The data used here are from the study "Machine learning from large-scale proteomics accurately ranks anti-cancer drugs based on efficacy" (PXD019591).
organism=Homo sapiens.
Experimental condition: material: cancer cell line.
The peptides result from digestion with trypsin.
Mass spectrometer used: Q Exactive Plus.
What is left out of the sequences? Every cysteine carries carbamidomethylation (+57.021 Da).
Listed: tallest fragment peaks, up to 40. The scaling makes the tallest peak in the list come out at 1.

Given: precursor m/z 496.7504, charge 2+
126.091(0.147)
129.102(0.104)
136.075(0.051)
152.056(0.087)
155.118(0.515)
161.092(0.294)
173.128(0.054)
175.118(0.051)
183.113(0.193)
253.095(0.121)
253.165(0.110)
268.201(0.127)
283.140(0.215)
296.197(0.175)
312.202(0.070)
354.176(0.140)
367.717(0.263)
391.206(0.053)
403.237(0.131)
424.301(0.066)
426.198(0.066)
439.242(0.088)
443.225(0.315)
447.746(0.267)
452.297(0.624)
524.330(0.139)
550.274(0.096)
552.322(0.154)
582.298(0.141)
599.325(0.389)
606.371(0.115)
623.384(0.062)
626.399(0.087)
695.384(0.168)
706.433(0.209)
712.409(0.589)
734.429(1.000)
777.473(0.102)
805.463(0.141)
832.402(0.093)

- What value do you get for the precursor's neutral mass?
  Neutral mass: 991.486 Da; formula: (m/z − 1.00728) × 2.

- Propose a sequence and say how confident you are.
  S(+79.97)LLRPGQAA 99%

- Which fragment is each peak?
  161.092 [y2+], 183.113 [b2-H3PO4+], 253.095 [a2+], 283.140 [int PGQ], 296.197 [b3-H3PO4+], 354.176 [int PGQA], 367.717 [b7-H3PO4++], 403.237 [b8-H3PO4++], 426.198 [y5-NH3+], 439.242 [int RPGQ], 443.225 [y5+], 452.297 [b4-H3PO4+], 550.274 [b4+], 582.298 [y6-NH3+], 599.325 [y6+], 606.371 [b6-H3PO4+], 695.384 [y7-NH3+], 712.409 [y7+], 734.429 [b7-H3PO4+], 805.463 [b8-H3PO4+], 832.402 [b7+]

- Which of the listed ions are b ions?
  b4 and b7.

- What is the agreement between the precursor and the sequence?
  The deviation from the calculated m/z of 496.7499 is +1.1 ppm.

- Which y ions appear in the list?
  y2, y5, y6 and y7.